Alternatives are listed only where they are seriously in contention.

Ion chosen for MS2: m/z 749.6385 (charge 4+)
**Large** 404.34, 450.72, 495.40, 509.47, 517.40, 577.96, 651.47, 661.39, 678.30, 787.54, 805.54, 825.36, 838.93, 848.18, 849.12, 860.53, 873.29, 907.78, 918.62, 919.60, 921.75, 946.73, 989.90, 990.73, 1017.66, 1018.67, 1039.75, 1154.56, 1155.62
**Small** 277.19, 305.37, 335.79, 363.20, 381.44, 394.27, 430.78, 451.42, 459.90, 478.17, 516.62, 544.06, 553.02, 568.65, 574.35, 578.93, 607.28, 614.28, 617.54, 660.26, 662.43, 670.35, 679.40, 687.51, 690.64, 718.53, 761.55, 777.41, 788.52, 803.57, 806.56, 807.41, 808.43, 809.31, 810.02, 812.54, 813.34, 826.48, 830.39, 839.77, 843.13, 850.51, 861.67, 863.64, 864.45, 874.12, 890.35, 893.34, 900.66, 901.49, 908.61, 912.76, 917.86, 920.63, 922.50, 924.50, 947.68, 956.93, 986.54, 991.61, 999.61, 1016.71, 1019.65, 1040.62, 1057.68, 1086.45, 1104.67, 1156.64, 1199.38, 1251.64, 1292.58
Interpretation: [iTRAQ8plex]-VLGSGSLVSM[Oxidation]QDEAFPAC[Carbamidomethyl]K[iTRAQ8plex]VEF
P(correct): 0.99
Molecular formula: C118[13C]14H211N31[15N]2O41S2 | Calculated monoisotopic mass: 2994.5292 Da | Precursor mass error: -1.4 ppm | Matched intensity: 58% | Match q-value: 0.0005 | Source protein: Microtubule-associated protein 1S (Map1s, P0C5W1) | Observed mass: 2994.525 Da
Peak identities: 577.96 y7^2; 1017.66 b8; 848.18 b14^2; 989.90 y14^2; 918.62 b7; 1154.56 y7; 921.75 b15^2; 404.34 b1; 1039.75 y15^2; 1018.67 b8 isotope; 787.54 b6-18; 517.40 b2; 651.47 y8^2; 919.60 b7 isotope; 873.29 y12^2; 946.73 y13^2; 661.39 b4; 805.54 b6; 1155.62 y7 isotope; 838.93 b14-18^2; 986.54 y5; 277.19 y2-18; 788.52 b6-18 isotope; 812.54 b13^2; 718.53 b5; 806.56 b6 isotope; 574.35 b3; 394.27 y3; 803.57 b13-18^2; 1104.67 b9; 900.66 b7-18; 1251.64 b10; 901.49 b7-18 isotope; 999.61 b8-18; 662.43 b4 isotope; 1057.68 y6

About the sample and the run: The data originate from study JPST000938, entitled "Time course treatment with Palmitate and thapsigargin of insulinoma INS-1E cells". Sample organism: Rattus rattus. Experimental condition: material: INS-1E insulinoma cells; strain: INS-1E. Protease: trypsin. Run on LTQ Orbitrap Velos, fragmented with CID. Low-resolution MS/MS; allow 0.5 m/z on fragment masses.